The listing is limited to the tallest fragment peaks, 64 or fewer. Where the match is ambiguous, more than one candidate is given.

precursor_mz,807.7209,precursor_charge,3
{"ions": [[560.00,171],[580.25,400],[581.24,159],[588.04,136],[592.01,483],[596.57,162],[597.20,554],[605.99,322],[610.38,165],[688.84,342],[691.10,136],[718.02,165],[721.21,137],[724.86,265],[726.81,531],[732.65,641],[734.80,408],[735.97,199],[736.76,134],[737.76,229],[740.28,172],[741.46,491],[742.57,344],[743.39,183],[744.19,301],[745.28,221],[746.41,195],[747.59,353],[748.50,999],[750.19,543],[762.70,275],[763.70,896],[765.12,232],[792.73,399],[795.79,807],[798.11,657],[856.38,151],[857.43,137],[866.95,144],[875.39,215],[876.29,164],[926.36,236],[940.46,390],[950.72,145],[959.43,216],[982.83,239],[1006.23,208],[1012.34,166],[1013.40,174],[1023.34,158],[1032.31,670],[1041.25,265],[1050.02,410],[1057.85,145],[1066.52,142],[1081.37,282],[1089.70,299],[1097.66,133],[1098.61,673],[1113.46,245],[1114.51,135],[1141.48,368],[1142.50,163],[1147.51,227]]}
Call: KPSELNGEASKS(ph)QEM(ox)VHLVNK
Assignment confidence: likely
Alternatives: KPSELNGEAS(ph)KSQEM(ox)VHLVNK (unlikely)
Localization is not certain.
Protein: CD44 antigen (Cd44, P15379); Protein positions: 731-751; Measured neutral mass: 2420.141 Da
Annotated peaks (top candidate):
* 610.38 = y5+
* 856.38 = y7+
* 1113.46 = y9+
* 748.50 = y12++
* 1098.61 = y19++
* 926.36 = b9+
* 1013.40 = b10+
* 1141.48 = b11+
* 1006.23 = y18-H3PO4++
* 605.99 = b12-H3PO4++
* 1032.31 = b19-H3PO4++
* 1114.51 = y9+ 13C
* 1142.50 = b11+ 13C

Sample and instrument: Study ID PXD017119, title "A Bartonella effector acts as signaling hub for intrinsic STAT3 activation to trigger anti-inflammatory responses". Source organism: Mus musculus. Conditions of this sample: strain: JAWS II; extract: TiO2 phosphopeptide enrichment. Recorded on LTQ Orbitrap Elite. Expect fragment mass errors of up to 0.5 m/z.